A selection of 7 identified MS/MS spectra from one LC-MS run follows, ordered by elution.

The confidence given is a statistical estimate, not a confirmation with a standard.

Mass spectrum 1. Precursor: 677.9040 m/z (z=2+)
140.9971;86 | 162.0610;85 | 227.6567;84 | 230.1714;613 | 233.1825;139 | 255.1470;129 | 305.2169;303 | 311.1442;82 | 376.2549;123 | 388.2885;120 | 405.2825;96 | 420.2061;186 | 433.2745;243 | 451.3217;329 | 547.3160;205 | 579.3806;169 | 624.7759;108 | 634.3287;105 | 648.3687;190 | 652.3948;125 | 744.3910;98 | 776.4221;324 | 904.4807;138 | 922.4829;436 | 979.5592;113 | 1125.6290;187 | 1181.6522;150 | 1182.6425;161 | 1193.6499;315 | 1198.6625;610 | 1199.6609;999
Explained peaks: y1+ (451.32), y2+ (579.38), y6+ (979.56), b1+ (376.25), b2+ (433.27), b3+ (547.32), b4+ (648.37), b5+ (776.42), b6+ (904.48), a2+ (405.28), cleaved tag (305.22)
Match: (tmtpro)-AGNTQQK(tmtpro)
How sure: firm, 99%
Not ruled out: nothing close
Formula: C45[13C]14H101N13[15N]4O18
Monoisotopic mass: 1353.7862 Da
Precursor mass error: +5.4 ppm
Taxon: Mus musculus

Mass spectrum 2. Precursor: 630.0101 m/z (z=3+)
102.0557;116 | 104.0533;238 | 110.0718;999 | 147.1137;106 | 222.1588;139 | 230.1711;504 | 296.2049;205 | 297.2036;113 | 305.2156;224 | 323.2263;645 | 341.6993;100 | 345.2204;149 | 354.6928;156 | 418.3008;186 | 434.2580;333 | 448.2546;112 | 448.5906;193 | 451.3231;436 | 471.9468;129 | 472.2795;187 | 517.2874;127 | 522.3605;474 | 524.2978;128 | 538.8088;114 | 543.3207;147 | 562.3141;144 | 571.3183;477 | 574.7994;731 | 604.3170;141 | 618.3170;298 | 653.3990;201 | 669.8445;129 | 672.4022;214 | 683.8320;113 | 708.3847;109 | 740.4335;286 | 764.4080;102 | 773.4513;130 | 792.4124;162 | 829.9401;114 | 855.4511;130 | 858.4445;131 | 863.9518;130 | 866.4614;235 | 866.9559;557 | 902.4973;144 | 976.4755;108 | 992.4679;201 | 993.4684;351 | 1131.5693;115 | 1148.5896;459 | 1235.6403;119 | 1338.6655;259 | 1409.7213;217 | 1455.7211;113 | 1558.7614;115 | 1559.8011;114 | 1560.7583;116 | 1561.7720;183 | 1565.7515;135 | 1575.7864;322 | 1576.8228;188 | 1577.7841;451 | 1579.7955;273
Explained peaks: y1+ (451.32), y2+ (522.36), y3+ (653.40), y4+ (740.43), y5+ (855.45), b1+ (418.30), b3++ (345.22), b6++ (517.29), b7+ (1148.59), b7++ (574.80), b8+ (1235.64), b8++ (618.32), b9++ (683.83), b3-NH3+ (672.40), b4-NH3+ (773.45), b5-NH3+ (902.50), b7-NH3+ (1131.57), imm(E) (102.06), imm(M) (104.05), cleaved tag (305.22)
Match: (tmtpro)-LRDTENDSMAK(tmtpro)
How sure: firm, 99%
Not ruled out: nothing close
Formula: C66[13C]14H136N18[15N]4O27S
Monoisotopic mass: 1887.0017 Da
Precursor mass error: +3.6 ppm
Taxon: Mus musculus

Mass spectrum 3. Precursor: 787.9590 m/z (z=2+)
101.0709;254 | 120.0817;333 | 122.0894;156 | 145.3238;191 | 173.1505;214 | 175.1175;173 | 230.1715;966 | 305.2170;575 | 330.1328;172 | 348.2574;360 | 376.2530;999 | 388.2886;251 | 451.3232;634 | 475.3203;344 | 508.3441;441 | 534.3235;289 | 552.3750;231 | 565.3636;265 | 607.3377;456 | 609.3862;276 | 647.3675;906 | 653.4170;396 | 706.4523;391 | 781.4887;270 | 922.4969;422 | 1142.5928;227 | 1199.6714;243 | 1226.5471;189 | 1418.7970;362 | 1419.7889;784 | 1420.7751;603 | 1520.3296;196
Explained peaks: y1+ (451.32), y2+ (552.38), y3+ (653.42), y4+ (781.49), y8+ (1199.67), b1+ (376.25), b2+ (475.32), b4+ (647.37), b6+ (922.50), a1+ (348.26), imm(Q) (101.07), imm(F) (120.08), cleaved tag (305.22)
Match: (tmtpro)-AVGDFQTTK(tmtpro)
How sure: firm, 99%
Not ruled out: nothing close
Formula: C58[13C]14H117N13[15N]4O21
Monoisotopic mass: 1573.8961 Da
Precursor mass error: +4.7 ppm
Taxon: Mus musculus

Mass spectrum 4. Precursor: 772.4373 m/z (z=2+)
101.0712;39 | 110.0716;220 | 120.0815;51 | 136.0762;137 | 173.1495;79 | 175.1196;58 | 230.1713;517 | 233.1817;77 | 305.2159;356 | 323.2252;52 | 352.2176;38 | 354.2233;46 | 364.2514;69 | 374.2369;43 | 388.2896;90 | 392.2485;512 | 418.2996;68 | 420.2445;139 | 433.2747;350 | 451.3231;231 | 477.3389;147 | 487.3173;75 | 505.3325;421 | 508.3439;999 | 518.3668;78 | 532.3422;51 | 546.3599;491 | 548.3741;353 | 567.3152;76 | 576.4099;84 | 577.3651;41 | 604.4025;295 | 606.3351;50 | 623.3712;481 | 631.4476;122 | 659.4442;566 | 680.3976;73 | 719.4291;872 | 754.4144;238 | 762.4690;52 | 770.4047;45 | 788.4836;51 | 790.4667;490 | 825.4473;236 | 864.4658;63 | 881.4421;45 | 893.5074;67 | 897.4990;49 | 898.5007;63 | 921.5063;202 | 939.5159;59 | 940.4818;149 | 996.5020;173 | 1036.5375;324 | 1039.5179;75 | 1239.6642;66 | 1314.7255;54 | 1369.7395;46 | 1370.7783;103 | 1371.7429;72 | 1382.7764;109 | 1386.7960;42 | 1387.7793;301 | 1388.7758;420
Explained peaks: y1+ (451.32), y2+ (548.37), b1+ (420.24), b2+ (567.32), b3+ (680.40), b7+ (996.50), a1+ (392.25), imm(F) (120.08), cleaved tag (305.22)
Match: (tmtpro)-DFLGSGDPK(tmtpro)
How sure: good, 90%
Not ruled out: nothing close
Formula: C57[13C]14H112N12[15N]4O21
Monoisotopic mass: 1542.8539 Da
Precursor mass error: +4.0 ppm
Taxon: Mus musculus

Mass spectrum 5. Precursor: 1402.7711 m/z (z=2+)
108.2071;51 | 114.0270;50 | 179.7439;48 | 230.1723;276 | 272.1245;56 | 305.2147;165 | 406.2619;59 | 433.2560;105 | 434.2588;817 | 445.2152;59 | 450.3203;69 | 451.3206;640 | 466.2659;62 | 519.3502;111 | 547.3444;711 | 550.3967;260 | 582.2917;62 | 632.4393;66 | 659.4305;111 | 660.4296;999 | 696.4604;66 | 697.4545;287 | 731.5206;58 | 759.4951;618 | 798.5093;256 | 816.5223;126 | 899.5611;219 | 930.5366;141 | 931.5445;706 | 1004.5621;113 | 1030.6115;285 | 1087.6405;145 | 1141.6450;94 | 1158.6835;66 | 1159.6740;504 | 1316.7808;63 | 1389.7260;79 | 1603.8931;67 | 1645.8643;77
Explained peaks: y1+ (451.32), y2+ (550.40), y3+ (697.45), y4+ (798.51), y5+ (899.56), y7+ (1159.67), y9+ (1389.73), b1+ (434.26), b2+ (547.34), b3+ (660.43), b4+ (759.50), b5+ (816.52), b6+ (931.54), b7+ (1030.61), b8+ (1087.64), b13+ (1645.86), a1+ (406.26), a2+ (519.35), a3+ (632.44), int(VGD) (272.12), cleaved tag (305.21)
Match: (tmtpro)-EILVGDVGQTVDDPYTTFVK(tmtpro)
How sure: firm, 99%
Not ruled out: nothing close
Formula: C115[13C]14H204N24[15N]4O40
Monoisotopic mass: 2803.5141 Da
Precursor mass error: +4.8 ppm
Taxon: Mus musculus

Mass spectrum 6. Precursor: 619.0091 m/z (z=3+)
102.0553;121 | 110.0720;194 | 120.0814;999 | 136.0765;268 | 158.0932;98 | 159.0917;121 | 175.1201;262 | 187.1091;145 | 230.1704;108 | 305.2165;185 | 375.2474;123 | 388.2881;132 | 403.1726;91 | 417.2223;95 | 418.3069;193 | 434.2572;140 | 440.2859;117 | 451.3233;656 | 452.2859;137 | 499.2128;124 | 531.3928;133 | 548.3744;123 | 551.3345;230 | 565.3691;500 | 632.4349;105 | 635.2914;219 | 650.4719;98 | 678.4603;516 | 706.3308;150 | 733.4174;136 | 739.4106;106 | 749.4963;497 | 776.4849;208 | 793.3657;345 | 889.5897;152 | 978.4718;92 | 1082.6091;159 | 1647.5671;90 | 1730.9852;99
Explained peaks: y1+ (175.12), y3+ (417.22), y5+ (635.29), y6+ (706.33), y7+ (793.37), b1+ (452.29), b2+ (565.37), b3+ (678.46), b4+ (749.50), y1-NH3+ (158.09), int(VS) (187.11), imm(F) (120.08), cleaved tag (305.22)
Match: (tmtpro)-FLLAVDVSASMNQR
How sure: firm, 99%
Not ruled out: nothing close
Formula: C75[13C]7H136N20[15N]2O24S
Monoisotopic mass: 1853.9994 Da
Precursor mass error: +3.3 ppm
Taxon: Mus musculus

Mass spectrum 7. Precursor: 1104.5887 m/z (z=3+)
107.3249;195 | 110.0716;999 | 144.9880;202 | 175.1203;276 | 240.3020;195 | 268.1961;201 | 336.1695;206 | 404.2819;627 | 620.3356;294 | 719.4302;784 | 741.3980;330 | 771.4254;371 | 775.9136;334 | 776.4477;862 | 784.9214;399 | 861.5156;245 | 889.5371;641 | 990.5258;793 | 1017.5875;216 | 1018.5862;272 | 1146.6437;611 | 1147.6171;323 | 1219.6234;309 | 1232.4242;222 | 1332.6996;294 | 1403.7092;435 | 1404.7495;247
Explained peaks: y1+ (175.12), y6+ (620.34), y9+ (990.53), y12+ (1332.70), y13+ (1403.71), b1+ (404.28), b4+ (719.43), b5+ (776.45), b6+ (889.54), b7+ (1017.59), b8+ (1146.64), b11++ (741.40), b12++ (784.92), b12-H2O++ (775.91), int(PTH) (336.17), imm(H) (110.07), b7+ isotope (1018.59)
Match: (tmtpro)-VSLDGLQEPTHSVLQALNDLQESLTGSR
How sure: good, 90%
Not ruled out: nothing close
Formula: C135[13C]7H236N38[15N]2O50
Monoisotopic mass: 3310.7330 Da
Precursor mass error: +3.4 ppm
Taxon: Mus musculus

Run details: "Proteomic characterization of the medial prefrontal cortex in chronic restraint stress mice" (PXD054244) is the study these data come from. Organism(s): Mus musculus. Chronic restraint stress was used to model depression in mice, and proteins of the medial prefrontal cortex were compared between stressed and control mice by TMT-labelled quantitative proteomics. Differential proteins were analysed for functional enrichment, pointing to synaptic function, autophagy and Wnt2b/beta-catenin signalling. Recorded for this sample: material: medial prefrontal cortex. Digestion of the proteins employed trypsin. Data were collected on Orbitrap Fusion Lumos.